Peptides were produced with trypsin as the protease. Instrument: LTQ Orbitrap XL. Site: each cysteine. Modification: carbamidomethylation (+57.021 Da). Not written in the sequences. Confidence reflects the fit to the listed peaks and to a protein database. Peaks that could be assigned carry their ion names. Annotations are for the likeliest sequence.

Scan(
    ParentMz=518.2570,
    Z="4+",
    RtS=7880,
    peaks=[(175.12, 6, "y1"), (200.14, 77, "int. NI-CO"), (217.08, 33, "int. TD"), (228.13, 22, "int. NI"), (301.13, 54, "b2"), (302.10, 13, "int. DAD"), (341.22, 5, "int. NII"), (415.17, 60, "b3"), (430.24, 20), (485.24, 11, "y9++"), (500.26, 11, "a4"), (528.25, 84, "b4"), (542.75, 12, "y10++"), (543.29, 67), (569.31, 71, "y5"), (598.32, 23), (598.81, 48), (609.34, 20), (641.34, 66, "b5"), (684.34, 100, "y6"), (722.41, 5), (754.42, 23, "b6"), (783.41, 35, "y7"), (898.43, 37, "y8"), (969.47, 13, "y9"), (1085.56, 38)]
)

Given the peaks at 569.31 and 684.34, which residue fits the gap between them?
The match is aspartate (D): gap 115.03, residue mass 115.03.

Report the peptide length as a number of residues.
Length: 18 residues.

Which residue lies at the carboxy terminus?
R, arginine.

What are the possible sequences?
YHNIIIMTDADVDGSHIR
Certainty: 99%

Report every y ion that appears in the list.
y1, y5, y6, y7, y8, y9 and y10.

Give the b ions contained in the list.
b2, b3, b4, b5 and b6.

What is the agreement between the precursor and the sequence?
The error is -0.5 ppm relative to the theoretical m/z of 518.2573.

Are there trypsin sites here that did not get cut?
Missed sites: 0.